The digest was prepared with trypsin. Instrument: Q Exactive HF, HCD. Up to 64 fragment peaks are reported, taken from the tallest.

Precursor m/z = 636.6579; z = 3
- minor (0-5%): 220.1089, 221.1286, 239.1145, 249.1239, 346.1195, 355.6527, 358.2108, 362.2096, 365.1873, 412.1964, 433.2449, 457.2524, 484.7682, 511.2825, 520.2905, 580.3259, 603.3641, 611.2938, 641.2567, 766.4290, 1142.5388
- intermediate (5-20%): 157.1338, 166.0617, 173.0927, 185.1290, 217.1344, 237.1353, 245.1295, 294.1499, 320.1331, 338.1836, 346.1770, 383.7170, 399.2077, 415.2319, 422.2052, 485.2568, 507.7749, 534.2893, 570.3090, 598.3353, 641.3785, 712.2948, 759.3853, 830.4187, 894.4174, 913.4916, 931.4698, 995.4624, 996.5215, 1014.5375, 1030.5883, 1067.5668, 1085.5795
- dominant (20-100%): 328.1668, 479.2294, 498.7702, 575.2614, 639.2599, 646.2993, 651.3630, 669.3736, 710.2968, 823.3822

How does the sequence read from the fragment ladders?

The precursor sits at m/z 636.6579 with charge 3+, so the neutral mass is 1906.952 Da.

y ladder from the C-terminus, baseline water + proton = 19.018:
y2 294.1499: +275.1321 = possibly F + Q, or K + M(+15.99) (order not shown)
y3 365.1873: +71.0374 = A
y4 422.2052: +57.0179 = G
y5 479.2294: +57.0242 = G
y6 639.2599: +160.0305 = C(+57.02)
y7 710.2968: +71.0369 = A
y8 823.3822: +113.0854 = L/I
y9 894.4174: +71.0352 = A
y10 995.4624: +101.0450 = T
y11 1142.5388: +147.0764 = F
What remains between the final y ion and the whole peptide (MH+)? 765.42 = a stretch of undetermined residues

The b series is read from the N-terminus and starts from a proton (1.007):
b2 237.1353: +236.1280 = possibly H + V (order not shown)
b3 338.1836: +101.0483 = T
b4 485.2568: +147.0732 = F
b5 598.3353: +113.0785 = L/I
b6 669.3736: +71.0383 = A
b7 766.4290: +97.0554 = P
b8 913.4916: +147.0626 = F
b9 1014.5375: +101.0459 = T
b10 1085.5795: +71.0420 = A

These steps get as far as {236.1280}TFLAPFTALAC[Carbamidomethyl]GGA{275.1321}, leaving the gaps open. Each L may be isoleucine.

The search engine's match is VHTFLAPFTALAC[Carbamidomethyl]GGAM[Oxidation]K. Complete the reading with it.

The gap of 236.1280 is VH, calculated 236.127.
The gap of 275.1321 is M[Oxidation]K, calculated 275.130.
The peptide's calculated mass is 1906.943 Da.

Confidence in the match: 0.99
Assignments: int LA-CO 157.1338; int TA 173.0927; int LA 185.1290; int PF-CO 217.1344; int TF-CO 221.1286; b2 237.1353; int HT 239.1145; int PF 245.1295; int TF 249.1239; y2 294.1499; y6(2+) 320.1331; int PFT-H2O 328.1668; b3 338.1836; int AC[Carbamidomethyl]GG 346.1195; int PFT 346.1770; y7(2+) 355.6527; y4-CH4SO 358.2108; int TFL 362.2096; y3 365.1873; b7(2+) 383.7170; y8(2+) 412.1964; y5-CH4SO 415.2319; y4 422.2052; int TFLA 433.2449; b8(2+) 457.2524; y5 479.2294; b4 485.2568; b9-H2O(2+) 498.7702; b9(2+) 507.7749; b10-H2O(2+) 534.2893; y6-CH4SO 575.2614; b5-H2O 580.3259; b5 598.3353; y12-H2O(2+) 611.2938; y6 639.2599; a6 641.3785; y7-CH4SO 646.2993; b6-H2O 651.3630; b6 669.3736; y7 710.2968; y8-CH4SO 759.3853; b7 766.4290; y8 823.3822; y9-CH4SO 830.4187; y9 894.4174; b8 913.4916; y10-CH4SO 931.4698; y10 995.4624; b9-H2O 996.5215; b9 1014.5375; b10-H2O 1067.5668; b10 1085.5795; y11 1142.5388